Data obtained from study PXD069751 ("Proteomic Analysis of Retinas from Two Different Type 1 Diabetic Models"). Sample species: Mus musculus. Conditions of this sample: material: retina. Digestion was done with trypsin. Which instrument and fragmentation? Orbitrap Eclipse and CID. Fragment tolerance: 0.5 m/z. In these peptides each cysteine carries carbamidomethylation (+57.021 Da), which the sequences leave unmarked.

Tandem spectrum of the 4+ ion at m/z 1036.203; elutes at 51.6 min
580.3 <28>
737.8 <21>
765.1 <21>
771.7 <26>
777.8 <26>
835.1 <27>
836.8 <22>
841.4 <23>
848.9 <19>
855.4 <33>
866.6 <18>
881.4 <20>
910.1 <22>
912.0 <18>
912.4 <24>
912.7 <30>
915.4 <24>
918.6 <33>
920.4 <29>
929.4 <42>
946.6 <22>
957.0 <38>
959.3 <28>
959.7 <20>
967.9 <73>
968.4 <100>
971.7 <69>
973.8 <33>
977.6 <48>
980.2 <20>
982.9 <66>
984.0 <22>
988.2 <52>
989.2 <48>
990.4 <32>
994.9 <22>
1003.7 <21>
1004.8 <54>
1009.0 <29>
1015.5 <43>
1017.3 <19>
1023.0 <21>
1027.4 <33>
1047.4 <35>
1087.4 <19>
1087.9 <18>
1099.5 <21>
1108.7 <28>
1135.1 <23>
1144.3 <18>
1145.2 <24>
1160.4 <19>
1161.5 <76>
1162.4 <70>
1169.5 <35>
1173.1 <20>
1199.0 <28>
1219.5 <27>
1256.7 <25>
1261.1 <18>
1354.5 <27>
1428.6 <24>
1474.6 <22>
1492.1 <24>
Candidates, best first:
* YNQESYGSSGGYSQQANLGPTSDEFGQQPSGPTSFNNQI, low, 60%
Measured neutral mass: 4140.783 Da
Identified fragments: y11 1161.5, y11 isotope 1162.4, y9 977.6, b8 929.4, y8 920.4, b8-NH3 912.4, y14 1474.6, b24²⁺ 1261.1